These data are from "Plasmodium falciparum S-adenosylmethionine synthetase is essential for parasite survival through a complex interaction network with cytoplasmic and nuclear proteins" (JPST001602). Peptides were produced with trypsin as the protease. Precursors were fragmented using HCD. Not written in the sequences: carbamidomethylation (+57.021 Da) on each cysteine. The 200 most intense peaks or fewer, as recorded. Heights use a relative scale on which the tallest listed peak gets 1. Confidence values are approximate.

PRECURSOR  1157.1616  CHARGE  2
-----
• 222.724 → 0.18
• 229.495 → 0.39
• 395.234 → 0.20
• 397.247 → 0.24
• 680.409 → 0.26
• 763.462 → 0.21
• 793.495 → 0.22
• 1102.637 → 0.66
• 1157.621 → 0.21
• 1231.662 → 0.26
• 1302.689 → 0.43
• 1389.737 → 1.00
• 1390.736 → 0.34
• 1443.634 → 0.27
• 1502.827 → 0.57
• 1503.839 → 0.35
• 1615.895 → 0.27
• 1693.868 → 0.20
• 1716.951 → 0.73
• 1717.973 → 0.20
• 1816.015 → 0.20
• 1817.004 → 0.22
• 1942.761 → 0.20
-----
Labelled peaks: 1102.637 y9 | 1231.662 y10 | 1302.689 y11 | 1389.737 y12 | 1502.827 y13 | 1615.895 y14 | 1716.951 y15 | 1816.015 y16 | 680.409 b7-H2O | 793.495 b8-H2O | 1390.736 y12 isotope | 1503.839 y13 isotope | 1817.004 y16 isotope
Sequences that fit:
* LSPSLVTLLSAEPEIQYIALR (0.90)
PTMs: none; Calculated monoisotopic mass: 2312.2991 Da; Intensity explained: 71%; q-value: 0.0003; Stretches of unproven order: L1-L5, P13-R21